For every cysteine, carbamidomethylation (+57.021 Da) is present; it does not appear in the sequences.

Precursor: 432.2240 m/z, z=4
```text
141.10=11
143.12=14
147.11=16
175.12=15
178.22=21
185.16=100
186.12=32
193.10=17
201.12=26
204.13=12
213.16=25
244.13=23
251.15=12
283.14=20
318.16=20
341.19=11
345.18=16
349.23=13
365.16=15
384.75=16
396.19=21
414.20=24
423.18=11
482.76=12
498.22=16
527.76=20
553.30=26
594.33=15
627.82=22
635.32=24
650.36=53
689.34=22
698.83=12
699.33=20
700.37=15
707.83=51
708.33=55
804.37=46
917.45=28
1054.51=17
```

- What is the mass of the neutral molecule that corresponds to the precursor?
  In daltons, 1724.867, from (m/z − 1.00728) × 4.

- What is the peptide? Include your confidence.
  VLVCSIHLN[Deamidated]GQYGHK (high)

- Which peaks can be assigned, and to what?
  147.11 = y1; 185.16 = a2; 201.12 = internal SI; 213.16 = b2; 251.15 = internal IH; 341.19 = y3; 345.18 = y6(2+); 414.20 = internal LN[Deamidated]GQ; 498.22 = internal CSIH; 527.76 = y9(2+); 627.82 = y11(2+); 689.34 = y6; 698.83 = y12-H2O(2+); 699.33 = y12-NH3(2+); 707.83 = y12(2+); 708.33 = y12(2+) M+1; 804.37 = y7; 917.45 = y8; 1054.51 = y9

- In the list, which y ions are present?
  y1, y3, y6, y7, y8, y9, y11 and y12.

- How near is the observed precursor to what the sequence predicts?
  Expected m/z 432.2240; deviation 0.0 ppm.

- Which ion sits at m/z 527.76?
  Peak m/z 527.76 -> y9(2+): the last 9 residues (HLNGQYGHK), charge 2+.

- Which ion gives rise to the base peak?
  m/z 185.16 is labelled a2, which refers to the first 2 residues (VL), charge 1+, minus CO.